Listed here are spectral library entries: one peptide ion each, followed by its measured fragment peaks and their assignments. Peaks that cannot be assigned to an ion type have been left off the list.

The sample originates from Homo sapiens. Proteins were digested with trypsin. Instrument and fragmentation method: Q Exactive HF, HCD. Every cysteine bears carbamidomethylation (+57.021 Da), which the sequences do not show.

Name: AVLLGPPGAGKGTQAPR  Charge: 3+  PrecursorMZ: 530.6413
* 127.088;28% [internal GP-CO]
* 143.118;61% [a2]
* 155.082;22% [internal GP]
* 171.113;64% [b2]
* 175.119;23% [y1]
* 284.198;35% [b3]
* 520.279;27% [y11(2+)]
* 568.812;76% [y12(2+)]
* 597.321;100% [y13(2+)]
* 629.342;14% [y6]
* 653.870;28% [y14(2+)]
* 710.398;17% [y15(2+)]
* 942.508;21% [y10]
* 1039.562;35% [y11]
Confidence: 99%